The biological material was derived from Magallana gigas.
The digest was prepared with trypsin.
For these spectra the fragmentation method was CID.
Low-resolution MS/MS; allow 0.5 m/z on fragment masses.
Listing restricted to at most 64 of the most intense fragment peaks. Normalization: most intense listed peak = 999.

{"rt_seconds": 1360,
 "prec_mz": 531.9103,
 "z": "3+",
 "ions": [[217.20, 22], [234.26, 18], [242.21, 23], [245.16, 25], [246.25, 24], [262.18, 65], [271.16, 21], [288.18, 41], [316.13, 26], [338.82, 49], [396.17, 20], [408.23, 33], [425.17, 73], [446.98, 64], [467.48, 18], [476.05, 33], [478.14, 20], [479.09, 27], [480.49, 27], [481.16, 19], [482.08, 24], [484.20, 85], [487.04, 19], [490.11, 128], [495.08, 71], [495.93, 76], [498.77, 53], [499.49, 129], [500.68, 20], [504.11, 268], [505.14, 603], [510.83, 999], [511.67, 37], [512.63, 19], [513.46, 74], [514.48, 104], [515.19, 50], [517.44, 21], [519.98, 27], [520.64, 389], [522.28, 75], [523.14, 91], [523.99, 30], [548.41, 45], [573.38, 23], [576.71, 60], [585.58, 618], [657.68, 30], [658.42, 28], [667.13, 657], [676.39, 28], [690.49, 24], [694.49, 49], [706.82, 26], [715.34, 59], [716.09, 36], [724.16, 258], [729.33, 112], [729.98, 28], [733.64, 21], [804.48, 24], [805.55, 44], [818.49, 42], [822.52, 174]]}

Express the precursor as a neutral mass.
Result 1592.709 Da; calc: (m/z − 1.00728) × 3.

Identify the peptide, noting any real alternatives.
M(ox)NYYNTDKSNLSK [0.99]

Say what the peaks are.
548.41: y5, 676.39: y6, 338.82: y6(2+), 504.11: y9(2+), 585.58: y10(2+), 667.13: y11(2+), 262.18: b2, 425.17: b3, 724.16: y12(2+) or b12(2+)